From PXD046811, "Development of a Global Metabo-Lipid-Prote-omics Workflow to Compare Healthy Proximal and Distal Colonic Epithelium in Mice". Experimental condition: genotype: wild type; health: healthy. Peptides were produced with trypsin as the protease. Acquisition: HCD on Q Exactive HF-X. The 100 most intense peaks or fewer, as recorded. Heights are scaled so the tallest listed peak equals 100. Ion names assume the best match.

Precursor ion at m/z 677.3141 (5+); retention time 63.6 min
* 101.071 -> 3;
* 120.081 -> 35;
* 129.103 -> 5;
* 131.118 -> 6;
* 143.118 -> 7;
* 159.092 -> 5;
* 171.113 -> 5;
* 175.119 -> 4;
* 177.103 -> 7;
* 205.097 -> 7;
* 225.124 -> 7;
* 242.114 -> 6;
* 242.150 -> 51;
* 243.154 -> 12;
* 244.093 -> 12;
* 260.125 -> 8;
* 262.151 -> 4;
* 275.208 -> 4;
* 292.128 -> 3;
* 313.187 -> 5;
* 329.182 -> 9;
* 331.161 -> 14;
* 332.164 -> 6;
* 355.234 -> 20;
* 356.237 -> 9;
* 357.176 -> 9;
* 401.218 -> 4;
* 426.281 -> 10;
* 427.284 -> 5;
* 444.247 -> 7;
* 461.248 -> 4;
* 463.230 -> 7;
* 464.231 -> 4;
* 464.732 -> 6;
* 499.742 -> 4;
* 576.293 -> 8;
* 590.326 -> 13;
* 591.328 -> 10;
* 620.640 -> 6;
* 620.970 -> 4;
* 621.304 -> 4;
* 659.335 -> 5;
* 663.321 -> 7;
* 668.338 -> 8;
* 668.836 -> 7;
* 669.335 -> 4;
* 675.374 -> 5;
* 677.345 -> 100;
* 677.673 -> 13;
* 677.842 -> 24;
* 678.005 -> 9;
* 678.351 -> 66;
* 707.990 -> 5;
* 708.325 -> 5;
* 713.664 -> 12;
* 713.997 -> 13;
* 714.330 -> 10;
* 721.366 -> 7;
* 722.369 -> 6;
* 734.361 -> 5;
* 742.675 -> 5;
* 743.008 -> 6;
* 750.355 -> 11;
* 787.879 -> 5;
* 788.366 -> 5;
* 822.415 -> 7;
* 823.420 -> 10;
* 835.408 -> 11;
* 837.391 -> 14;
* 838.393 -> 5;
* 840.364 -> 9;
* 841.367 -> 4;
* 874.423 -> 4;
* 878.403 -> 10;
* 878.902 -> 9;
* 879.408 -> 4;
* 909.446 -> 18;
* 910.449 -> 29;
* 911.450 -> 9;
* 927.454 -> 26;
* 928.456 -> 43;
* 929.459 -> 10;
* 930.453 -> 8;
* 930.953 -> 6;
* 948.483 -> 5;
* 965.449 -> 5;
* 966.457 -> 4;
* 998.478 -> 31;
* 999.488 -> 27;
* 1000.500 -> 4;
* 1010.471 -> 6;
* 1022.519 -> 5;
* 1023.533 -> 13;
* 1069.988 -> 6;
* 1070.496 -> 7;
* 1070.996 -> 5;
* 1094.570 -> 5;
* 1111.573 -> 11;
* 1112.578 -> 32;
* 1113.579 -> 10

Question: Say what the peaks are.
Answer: y1 at 175.119; y4 at 576.293; y5 at 663.321; y6 at 750.355; y7 at 837.391; y8 at 965.449; y15 2+ at 878.403; y19 2+ at 1069.988; y19 3+ at 713.664; y20 3+ at 742.675; b2 at 205.097; b3 at 292.128; b8 at 840.364; b10 at 1010.471; a2 at 177.103; int(GSP) at 242.114; int(FSP) at 332.164; int(DQL) at 357.176; imm. Q at 101.071; imm. F at 120.081; imm. W at 159.092; y19 3+ 13C at 713.997; y19 3+ 13C2 at 714.330; y20 3+ 13C at 743.008; y7 13C at 838.393; b8 13C at 841.367; y15 2+ 13C at 878.902; y15 2+ 13C2 at 879.408; y8 13C at 966.457; y19 2+ 13C at 1070.496; y19 2+ 13C2 at 1070.996

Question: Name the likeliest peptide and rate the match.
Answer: FGSPHADQLGFSPSAQPHGHTFNQSSSSQWR (near certain, 99%)
Likely interfering peptide: TSAALSTMGSAISR [z=2] - b3 at 260.125; y2 at 262.151; b4 at 331.161; b5 at 444.247; y6 at 590.326; y7 at 721.366; y8 at 822.415; y9 at 909.446